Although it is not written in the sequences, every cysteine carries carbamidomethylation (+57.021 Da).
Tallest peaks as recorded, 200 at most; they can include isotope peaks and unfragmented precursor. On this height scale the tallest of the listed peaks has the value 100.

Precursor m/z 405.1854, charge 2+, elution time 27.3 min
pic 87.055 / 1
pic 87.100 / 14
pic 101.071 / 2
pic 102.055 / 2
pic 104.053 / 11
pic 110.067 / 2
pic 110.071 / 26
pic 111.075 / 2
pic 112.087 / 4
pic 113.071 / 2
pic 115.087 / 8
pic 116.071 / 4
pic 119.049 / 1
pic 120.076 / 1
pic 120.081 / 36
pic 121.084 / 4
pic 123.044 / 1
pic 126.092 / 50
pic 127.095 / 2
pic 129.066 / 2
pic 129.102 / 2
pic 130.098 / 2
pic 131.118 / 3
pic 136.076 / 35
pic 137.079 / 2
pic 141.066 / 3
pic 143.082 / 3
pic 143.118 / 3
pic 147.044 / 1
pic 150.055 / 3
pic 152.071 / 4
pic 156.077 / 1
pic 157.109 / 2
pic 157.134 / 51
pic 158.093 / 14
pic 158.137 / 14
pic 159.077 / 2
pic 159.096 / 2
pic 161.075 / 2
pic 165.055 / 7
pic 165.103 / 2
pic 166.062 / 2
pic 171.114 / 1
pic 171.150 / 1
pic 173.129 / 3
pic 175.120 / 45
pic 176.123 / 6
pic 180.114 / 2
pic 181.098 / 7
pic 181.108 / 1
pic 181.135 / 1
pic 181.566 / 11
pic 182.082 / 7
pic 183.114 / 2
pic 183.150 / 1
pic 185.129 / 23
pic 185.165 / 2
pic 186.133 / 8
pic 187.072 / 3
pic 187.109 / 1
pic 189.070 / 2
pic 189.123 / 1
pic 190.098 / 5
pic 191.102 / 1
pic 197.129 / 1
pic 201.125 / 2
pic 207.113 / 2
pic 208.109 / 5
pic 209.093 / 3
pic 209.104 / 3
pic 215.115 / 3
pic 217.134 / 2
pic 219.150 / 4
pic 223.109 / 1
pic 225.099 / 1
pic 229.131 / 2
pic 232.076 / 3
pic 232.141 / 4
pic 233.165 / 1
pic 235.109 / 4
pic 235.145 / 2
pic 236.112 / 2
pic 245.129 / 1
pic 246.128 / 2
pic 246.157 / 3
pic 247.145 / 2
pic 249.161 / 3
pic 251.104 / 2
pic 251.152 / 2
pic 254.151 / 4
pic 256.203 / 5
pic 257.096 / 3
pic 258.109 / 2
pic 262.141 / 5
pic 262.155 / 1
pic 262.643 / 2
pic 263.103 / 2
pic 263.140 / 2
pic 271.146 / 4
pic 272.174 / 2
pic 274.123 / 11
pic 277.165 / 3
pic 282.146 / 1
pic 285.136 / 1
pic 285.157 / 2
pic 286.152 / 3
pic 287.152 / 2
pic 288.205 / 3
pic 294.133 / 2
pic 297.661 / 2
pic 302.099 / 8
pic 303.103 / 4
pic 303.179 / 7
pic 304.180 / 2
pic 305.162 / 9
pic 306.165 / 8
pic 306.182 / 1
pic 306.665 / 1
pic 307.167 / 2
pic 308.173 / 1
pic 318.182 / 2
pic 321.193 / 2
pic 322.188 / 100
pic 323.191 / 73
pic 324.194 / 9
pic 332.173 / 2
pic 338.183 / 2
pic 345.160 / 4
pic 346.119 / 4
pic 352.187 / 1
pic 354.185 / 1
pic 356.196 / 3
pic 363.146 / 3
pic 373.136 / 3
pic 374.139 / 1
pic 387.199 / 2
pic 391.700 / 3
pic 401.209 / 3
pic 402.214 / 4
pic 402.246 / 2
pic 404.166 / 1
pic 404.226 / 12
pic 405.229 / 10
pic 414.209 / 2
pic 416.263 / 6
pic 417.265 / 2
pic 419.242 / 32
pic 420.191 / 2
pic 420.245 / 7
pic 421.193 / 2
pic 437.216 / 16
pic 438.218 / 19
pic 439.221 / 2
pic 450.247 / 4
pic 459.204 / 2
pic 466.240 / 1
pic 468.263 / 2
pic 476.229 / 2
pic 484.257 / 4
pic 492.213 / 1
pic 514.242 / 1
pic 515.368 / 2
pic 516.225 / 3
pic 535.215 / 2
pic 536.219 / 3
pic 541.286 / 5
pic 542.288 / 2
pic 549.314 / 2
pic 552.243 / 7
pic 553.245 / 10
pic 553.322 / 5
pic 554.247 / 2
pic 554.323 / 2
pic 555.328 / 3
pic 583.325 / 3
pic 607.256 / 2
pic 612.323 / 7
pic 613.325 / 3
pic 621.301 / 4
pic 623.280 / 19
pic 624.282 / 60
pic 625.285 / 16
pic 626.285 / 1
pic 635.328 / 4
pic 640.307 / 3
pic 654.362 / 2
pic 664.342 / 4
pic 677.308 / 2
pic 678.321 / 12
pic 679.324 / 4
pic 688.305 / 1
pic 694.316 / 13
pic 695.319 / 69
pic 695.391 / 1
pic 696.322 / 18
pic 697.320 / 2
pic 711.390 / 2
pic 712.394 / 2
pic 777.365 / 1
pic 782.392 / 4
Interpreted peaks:
- 322.188: y2
- 175.120: y1
- 120.081: Imm-F
- 419.242: y3
- 158.093: y1-NH3
- 678.321: y6
- 104.053: Imm-M
- 305.162: y2-NH3
- 420.245: y3 13C
- 176.123: y1 13C
- 402.214: y3-NH3
- 679.324: y6 13C
- 121.084: Imm-F 13C
- 112.087: Imm-R-NH3
- 621.301: y5
- 189.070: b2
- 157.109: y1-H2O
- 161.075: a2
- 304.180: y2-H2O
- 159.096: y1-NH3 13C
Peptide: MGSDPFR (very likely)
Chemical formula: C34H52N10O11S
Precursor error: +3.1 ppm
Explained intensity: 23%
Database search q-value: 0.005
Taxon: Saccharomyces cerevisiae
Probable co-eluting peptide: LAADDFR (2+, m/z 404.21): b2 185.129, y3 437.216, y4 552.243, y5 623.280, y6 694.316

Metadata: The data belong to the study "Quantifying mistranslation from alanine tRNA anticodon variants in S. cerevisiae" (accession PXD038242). Sample from Saccharomyces cerevisiae. Sample conditions: material: cells; medium: medium lacking leucine and uracil. The proteins were cleaved with trypsin. Fragment spectra were generated by HCD and measured on Orbitrap Eclipse.